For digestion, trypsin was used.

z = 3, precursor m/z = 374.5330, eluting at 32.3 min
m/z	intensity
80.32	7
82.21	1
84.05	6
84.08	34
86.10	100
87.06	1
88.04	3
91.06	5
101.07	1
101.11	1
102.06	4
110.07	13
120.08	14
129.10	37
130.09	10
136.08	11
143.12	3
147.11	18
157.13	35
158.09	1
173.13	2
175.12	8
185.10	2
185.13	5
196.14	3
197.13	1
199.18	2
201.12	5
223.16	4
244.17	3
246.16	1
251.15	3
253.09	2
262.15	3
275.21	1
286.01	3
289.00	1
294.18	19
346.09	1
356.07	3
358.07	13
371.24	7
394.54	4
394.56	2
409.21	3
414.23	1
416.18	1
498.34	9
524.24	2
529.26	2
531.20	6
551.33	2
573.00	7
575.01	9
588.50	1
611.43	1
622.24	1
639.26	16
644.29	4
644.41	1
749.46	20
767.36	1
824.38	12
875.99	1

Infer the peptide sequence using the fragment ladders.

Precursor m/z = 374.5330, charge = 3+, neutral mass = 1120.577 Da.

In the y series, reading runs from the C-terminus and begins at water plus a proton (19.018):
y1 147.11: +128.09 = K
y2 294.18: +147.07 = F
y3 409.21: +115.03 = D
y4 524.24: +115.03 = D
y5 639.26: +115.02 = D
y6 767.36: +128.10 = K
y7 824.38: +57.02 = G
MH+ minus the last y ion: 297.20 = an unassigned stretch

From these steps alone: (297.20 Da)GKDDDFK.

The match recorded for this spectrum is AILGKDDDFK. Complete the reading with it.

297.20 = AIL (calculated 297.205)
Peptide mass: 1120.576 Da (calculated).

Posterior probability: 99%
What each peak is: 84.08 = immonium K-NH3, 86.10 = immonium L/I, 88.04 = immonium D, 101.11 = immonium K, 120.08 = immonium F, 129.10 = y1-H2O, 130.09 = y1-NH3, 147.11 = y1, 157.13 = a2, 185.13 = b2, 294.18 = y2, 346.09 = internal DDD, 409.21 = y3, 414.23 = internal LGKD, 416.18 = internal GKDD, 524.24 = y4, 622.24 = y5-NH3, 639.26 = y5, 767.36 = y6, 824.38 = y7